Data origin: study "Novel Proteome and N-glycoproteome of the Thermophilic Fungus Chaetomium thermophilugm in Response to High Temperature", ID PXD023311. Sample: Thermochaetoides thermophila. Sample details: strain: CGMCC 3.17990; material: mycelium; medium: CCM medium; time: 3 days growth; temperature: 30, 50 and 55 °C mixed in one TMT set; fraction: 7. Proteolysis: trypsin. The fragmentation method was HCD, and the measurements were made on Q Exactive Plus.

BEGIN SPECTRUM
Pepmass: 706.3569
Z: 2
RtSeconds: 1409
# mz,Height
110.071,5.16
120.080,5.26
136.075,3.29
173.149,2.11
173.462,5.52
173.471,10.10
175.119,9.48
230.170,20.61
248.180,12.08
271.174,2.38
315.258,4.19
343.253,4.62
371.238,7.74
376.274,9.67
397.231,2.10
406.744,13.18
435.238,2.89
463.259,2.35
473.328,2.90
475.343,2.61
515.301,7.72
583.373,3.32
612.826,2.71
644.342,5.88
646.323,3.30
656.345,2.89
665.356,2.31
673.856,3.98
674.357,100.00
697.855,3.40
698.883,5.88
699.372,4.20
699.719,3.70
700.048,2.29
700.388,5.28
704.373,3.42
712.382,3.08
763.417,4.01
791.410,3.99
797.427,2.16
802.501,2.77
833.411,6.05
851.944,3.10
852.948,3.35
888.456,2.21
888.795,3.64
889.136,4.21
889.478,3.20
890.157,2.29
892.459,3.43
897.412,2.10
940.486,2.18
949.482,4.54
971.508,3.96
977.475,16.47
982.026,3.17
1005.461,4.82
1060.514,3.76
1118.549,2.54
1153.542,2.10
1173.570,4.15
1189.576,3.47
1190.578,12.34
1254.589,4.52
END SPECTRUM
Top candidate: [+229.1629]-LGDEFADM[+15.9949]IR
Posterior probability: 99%
Matched intensity: 54%
Backbone bonds with an ion: 6 of 9
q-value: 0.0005
From protein: Aromatic-L-amino-acid decarboxylase-like protein (CTHT_0032830, G0S5G0)
Location: 402-411
Precursor neutral mass: 1410.699 Da
Order not fixed by the main ion series: G2-D3, A6-D7, M8-I9
Peak identities: 175.12 y1, 435.24 y3, 897.41 y7, 343.25 b1, 515.30 b3, 644.34 b4, 791.41 b5, 977.48 b7, 271.17 y2-NH3, 371.24 y3-CH4SO, 704.37 y6-CH4SO, 833.41 y7-CH4SO, 1005.46 y9-CH4SO, 1060.51 b8-CH4SO, 315.26 a1, 763.42 a5, 949.48 a7, 674.36 p-CH4SO++, 120.08 Imm-F, 230.17 whole tag